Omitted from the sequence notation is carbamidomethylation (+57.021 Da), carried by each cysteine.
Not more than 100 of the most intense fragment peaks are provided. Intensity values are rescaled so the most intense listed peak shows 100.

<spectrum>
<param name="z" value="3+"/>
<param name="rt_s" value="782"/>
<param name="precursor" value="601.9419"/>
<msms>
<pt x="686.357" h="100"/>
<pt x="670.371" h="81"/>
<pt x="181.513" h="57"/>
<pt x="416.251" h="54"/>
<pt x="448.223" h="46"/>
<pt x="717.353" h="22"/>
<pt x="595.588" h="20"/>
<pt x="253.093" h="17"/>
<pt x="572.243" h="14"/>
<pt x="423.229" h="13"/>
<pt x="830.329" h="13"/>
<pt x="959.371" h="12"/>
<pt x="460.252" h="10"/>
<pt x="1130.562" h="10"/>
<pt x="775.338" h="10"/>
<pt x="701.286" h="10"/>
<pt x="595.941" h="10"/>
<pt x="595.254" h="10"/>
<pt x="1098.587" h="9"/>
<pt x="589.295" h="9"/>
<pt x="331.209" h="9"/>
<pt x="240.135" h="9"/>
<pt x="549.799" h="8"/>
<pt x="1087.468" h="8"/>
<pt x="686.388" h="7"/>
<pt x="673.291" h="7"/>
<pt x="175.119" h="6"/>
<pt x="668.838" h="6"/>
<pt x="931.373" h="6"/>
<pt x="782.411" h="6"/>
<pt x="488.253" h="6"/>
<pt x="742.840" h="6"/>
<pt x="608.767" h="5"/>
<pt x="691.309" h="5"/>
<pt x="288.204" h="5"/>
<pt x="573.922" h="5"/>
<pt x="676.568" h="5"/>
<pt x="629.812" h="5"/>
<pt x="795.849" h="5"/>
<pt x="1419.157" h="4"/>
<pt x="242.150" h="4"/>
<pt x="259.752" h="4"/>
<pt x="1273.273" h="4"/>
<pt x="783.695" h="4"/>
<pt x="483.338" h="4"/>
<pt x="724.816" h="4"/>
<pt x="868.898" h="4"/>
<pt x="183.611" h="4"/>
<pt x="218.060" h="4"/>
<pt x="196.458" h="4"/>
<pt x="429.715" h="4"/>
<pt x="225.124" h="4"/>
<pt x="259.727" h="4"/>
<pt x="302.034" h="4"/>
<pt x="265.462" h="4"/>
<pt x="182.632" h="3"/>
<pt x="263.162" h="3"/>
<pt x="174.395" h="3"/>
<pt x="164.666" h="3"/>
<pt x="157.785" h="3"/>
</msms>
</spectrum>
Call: GREGGDEEEKQEEGVR
Conf.: 99%
Mods: none | Calculated monoisotopic mass: 1802.8031 Da | Mass error: +0.4 ppm | Share of listed intensity explained: 21% | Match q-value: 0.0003 | Stretches of unproven order: G1-R2, E3-D6, G14-V15
Identified fragments: 175.119 -> y1+, 331.209 -> y3+, 423.229 -> y7++, 460.252 -> y4+, 572.243 -> b6+, 589.295 -> y5+, 595.941 -> p-H2O+++, 673.291 -> a7+, 701.286 -> b7+, 717.353 -> y6+, 795.849 -> y14++, 830.329 -> b8+, 931.373 -> a9+, 959.371 -> b9+, 1087.468 -> b10+

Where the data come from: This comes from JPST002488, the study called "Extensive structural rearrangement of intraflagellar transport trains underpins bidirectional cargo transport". Sample organism: Chlamydomonas reinhardtii. Sample details: strain: CC-4422 (dhc1b-3, mt+); genotype: dhc1b-3 temperature-sensitive dynein-2 heavy chain mutant; material: cilia; treatment: 34 °C for 10 hours, in situ DSSO cross-linking; medium: Tris-acetate-phosphate (TAP); extract: DSSO cross-linked peptides, size exclusion chromatography fraction; fraction: SEC B12. Digested with trypsin. Data acquired on Orbitrap Eclipse.